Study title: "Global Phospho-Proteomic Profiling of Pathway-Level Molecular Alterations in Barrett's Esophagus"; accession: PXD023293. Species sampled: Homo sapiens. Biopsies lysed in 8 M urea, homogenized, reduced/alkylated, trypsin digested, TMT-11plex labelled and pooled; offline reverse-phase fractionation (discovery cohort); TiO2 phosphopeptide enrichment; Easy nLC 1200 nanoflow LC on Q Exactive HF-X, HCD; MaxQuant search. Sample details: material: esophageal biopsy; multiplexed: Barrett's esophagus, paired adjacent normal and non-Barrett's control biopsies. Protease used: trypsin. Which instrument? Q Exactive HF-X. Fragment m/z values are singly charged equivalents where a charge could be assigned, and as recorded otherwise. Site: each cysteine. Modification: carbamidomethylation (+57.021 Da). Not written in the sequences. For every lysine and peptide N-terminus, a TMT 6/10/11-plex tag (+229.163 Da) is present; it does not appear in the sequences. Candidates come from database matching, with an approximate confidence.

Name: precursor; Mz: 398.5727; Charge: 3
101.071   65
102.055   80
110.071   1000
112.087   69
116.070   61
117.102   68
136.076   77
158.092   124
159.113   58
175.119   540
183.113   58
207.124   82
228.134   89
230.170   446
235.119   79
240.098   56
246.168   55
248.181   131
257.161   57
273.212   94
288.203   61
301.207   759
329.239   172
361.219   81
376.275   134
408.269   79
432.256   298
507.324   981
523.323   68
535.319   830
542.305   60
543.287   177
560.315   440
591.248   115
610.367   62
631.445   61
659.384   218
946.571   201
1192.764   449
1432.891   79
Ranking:
* APHVQASVR 0.90
Theoretical neutral mass: 1192.6879 Da
Explained intensity: 75%
Cleavages seen: 6 of 8
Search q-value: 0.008
Protein: Protein FAM8A1 (FAM8A1, Q9UBU6)
Location: 206-214
Order taken from the database: P2-H3, S7-V8
Annotated peaks: 101.071 imm Q, 110.071 imm H, 112.087 imm R-NH3, 158.092 y(1)-NH3, 175.119 y(1), 207.124 int PH-CO, 228.134 int VQ, 230.170 whole tag, 235.119 int PH, 257.161 y(2)-NH3, 273.212 a(1), 301.207 b(1), 361.219 y(3), 432.256 y(4), 507.324 a(3), 535.319 b(3), 542.305 y(5)-H2O, 543.287 y(5)-NH3, 560.315 y(5), 659.384 y(6)